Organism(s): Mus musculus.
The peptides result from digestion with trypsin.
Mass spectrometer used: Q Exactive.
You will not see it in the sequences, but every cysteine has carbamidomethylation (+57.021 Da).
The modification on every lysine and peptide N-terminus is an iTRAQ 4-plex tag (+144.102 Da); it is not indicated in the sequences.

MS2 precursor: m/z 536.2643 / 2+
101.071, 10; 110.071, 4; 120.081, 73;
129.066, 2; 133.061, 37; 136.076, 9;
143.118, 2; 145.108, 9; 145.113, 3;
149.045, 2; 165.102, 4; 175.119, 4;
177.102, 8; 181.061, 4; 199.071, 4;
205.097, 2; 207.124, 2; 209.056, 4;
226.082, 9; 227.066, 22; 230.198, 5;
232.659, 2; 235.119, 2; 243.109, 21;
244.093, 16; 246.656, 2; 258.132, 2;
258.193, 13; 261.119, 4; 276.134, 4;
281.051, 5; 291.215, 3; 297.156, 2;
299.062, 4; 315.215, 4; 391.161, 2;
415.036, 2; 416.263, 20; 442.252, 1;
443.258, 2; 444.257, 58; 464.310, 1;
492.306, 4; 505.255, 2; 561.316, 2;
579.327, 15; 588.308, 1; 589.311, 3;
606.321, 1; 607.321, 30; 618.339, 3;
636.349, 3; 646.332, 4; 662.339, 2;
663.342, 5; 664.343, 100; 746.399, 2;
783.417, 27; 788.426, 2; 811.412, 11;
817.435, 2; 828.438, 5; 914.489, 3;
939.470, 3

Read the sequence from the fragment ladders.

With a charge of 2+, the precursor at m/z 536.2643 amounts to 1070.514 Da as a neutral molecule.

For the b series, read from the N-terminus and start from a proton (1.007):
b1 258.193: +257.186 = L/I with the terminal +144.10
b2 315.215: +57.022 = G
b3 444.257: +129.042 = E
b4 607.321: +163.064 = Y
b5 664.343: +57.022 = G
b6 811.412: +147.069 = F
b7 939.470: +128.058 = Q
How far from the last b ion to MH+ minus water? 114.04 = N

The match is LGEYGFQN (calculated mass 1070.515 Da). These steps cannot tell L from I.

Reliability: firm, 99%
Fragment annotation:
y1 133.06
y2 261.12
b1 258.19
b2 315.22
b3 444.26
b4 607.32
b5 664.34
b6 811.41
b7 939.47
y2-H2O 243.11
y2-NH3 244.09
y3-NH3 391.16
b4-H2O 589.31
b5-H2O 646.33
a1 230.20
a3 416.26
a4 579.33
a5 636.35
a6 783.42
int. GF-CO 177.10
int. GF 205.10
int. FQ 276.13
imm Q 101.07
imm F 120.08
imm Y 136.08
tag ion 145.11